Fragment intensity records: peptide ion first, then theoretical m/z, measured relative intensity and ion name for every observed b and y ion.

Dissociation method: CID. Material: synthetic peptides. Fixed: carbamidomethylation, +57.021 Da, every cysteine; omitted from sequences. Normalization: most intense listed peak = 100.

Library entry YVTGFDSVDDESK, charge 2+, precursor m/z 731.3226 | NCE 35
234.145 3 y2
263.139 11 b2
363.187 2 y3
364.187 7 b3
421.208 8 b4
478.214 6 y4
521.222 3 y9^2+
568.277 9 b5
593.241 26 y5
600.257 74 y11^2+
649.791 5 y12^2+
683.304 9 b6
692.310 12 y6
770.336 2 b7
779.342 21 y7
869.404 8 b8
894.369 39 y8
984.431 4 b9
1041.437 17 y9
1098.459 35 y10
1099.458 13 b10
1199.506 100 y11
1228.500 5 b11
1298.575 1 y12
1315.532 2 b12

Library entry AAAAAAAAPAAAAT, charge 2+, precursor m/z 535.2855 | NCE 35
191.103 4 y2
214.119 4 b3
262.140 1 y3
285.156 9 b4
333.177 1 y4
356.193 28 b5
427.230 49 b6
498.267 73 b7
501.267 100 y6
569.304 67 b8
572.304 54 y7
643.341 18 y8
666.357 3 b9
714.378 19 y9
737.394 4 b10
785.415 7 y10
808.431 12 b11
856.452 3 y11
879.468 24 b12
950.505 18 b13

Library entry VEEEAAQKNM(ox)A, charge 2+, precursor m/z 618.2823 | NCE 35
229.118 15 b2
237.090 6 y2
351.133 9 y3
358.161 9 b3
479.228 55 y4
487.203 15 b4
500.241 25 b9^2+
558.241 13 b5
568.748 3 y10^2+
573.758 100 b10^2+
607.287 22 y5
629.278 6 b6
678.324 33 y6
749.361 22 y7
757.336 26 b7
878.404 6 y8
885.431 13 b8
999.474 14 b9
1007.446 13 y9